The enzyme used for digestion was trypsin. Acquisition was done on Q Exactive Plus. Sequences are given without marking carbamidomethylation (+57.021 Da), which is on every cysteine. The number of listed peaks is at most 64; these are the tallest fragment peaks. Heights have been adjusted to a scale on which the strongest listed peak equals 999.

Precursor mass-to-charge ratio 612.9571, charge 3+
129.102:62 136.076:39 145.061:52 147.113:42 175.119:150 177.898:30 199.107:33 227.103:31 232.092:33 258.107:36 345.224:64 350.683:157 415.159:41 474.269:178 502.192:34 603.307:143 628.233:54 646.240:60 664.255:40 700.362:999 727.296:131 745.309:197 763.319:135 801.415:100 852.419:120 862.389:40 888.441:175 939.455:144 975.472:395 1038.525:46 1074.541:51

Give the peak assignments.
175.119 [y1 +R], 345.224 [y3 +VA], 474.269 [y4 +E], 603.307 [y5 +E], 700.362 [y6 +P], 350.683 [y6++], 801.415 [y7 +T], 888.441 [y8 +S], 975.472 [y9 +S], 1074.541 [y10 +V], 145.061 [b2 +SG], 232.092 [b3 +S], 664.255 [b9], 763.319 [b10 +V], 862.389 [b11 +V], 415.159 [b6-H2O], 502.192 [b7-H2O], 646.240 [b9-H2O], 745.309 [b10-H2O], 199.107 [int(TP)], 227.103 [int(PE)]

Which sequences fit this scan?
* SGSGSGSGSVVSSTPEEVAR	99%